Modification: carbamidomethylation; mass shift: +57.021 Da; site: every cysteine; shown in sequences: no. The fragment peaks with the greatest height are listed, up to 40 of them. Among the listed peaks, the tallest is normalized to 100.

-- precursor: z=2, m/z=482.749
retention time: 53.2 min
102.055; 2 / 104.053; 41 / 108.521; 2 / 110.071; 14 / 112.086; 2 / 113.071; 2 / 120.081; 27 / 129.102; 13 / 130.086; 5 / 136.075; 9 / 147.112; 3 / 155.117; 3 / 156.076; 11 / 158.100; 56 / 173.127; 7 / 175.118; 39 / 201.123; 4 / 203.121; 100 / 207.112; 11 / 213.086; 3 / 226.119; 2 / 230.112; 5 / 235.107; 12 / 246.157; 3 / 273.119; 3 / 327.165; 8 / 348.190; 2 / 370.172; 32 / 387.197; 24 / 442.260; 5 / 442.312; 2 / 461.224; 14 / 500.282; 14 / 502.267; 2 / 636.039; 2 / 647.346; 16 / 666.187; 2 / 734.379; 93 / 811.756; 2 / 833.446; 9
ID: MVSFLPDR (firm, 99%)
Modifications: none | Chemical formula: C43H69N11O12S | Matched intensity: 71% | Cleavages seen: 6 of 7 | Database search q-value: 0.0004 | Precursor neutral mass: 963.483 Da | Stretches of unproven order: P6-D7
Fragment annotation: 175.118 is y(1) | 387.197 is y(3) | 500.282 is y(4) | 647.346 is y(5) | 734.379 is y(6) | 833.446 is y(7) | 273.119 is y(2)-NH3 | 370.172 is y(3)-NH3 | 203.121 is a(2) | 207.112 is int. SF-CO | 213.086 is int. PD | 235.107 is int. SF | 348.190 is int. SFL | 104.053 is imm. M | 112.086 is imm. R-NH3 | 120.081 is imm. F

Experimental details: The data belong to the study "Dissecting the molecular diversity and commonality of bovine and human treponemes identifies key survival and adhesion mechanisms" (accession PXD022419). Conditions of this sample: material: cell pellet. The protein sample was treated with trypsin for digestion. Recorded on Q Exactive.